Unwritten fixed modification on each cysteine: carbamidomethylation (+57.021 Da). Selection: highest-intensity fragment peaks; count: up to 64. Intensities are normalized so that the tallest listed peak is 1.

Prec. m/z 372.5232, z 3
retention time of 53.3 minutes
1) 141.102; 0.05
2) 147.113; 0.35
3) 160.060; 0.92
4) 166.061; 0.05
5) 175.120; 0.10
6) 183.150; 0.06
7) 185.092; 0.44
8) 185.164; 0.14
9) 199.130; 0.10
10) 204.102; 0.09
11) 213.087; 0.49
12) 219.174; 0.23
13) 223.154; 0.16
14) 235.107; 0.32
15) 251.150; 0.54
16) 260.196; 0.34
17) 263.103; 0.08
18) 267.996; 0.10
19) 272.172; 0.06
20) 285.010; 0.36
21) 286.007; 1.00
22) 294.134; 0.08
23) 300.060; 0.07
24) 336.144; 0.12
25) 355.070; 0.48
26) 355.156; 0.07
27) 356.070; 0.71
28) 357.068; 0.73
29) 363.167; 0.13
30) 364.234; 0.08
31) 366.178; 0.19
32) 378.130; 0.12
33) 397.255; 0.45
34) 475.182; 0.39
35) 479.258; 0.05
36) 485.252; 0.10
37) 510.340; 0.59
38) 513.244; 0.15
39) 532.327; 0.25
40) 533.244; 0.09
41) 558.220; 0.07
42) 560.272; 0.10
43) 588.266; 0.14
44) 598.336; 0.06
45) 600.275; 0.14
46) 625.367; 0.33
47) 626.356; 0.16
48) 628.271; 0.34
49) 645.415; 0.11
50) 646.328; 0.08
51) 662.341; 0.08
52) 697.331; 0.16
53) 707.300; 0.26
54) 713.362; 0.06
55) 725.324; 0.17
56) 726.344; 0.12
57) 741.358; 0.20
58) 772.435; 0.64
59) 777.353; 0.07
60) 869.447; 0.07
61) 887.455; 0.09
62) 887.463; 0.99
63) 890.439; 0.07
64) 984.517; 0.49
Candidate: MPDFDLHLK
Assignment confidence: 99%
Modified residues: none
Explained intensity: 36%
Backbone bonds with an ion: 8 of 8
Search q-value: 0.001
Source protein: Neuroblast differentiation-associated protein AHNAK (AHNAK, Q09666)
Neutral mass: 1114.548 Da
Order not fixed by the main ion series: none
Identified fragments: 147.113 is y1; 199.130 is y3++; 260.196 is y2; 364.234 is int LHL; 366.178 is int DLH; 378.130 is int DFD; 397.255 is y3; 475.182 is int PDFD; 479.258 is int DLHL; 510.340 is y4; 513.244 is int FDLH; 588.266 is int PDFDL; 625.367 is y5; 725.324 is int PDFDLH; 772.435 is y6; 869.447 is y7-H2O; 887.463 is y7; 984.517 is y8

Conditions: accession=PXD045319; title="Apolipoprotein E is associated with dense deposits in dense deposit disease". The biological material was derived from Homo sapiens. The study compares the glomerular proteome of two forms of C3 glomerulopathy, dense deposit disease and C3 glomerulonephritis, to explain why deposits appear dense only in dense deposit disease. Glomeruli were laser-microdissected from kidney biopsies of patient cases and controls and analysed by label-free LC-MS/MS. Experimental condition: material: laser-microdissected glomeruli (FFPE kidney biopsy); clinical group: dense deposit disease. Proteins were subjected to digestion with trypsin.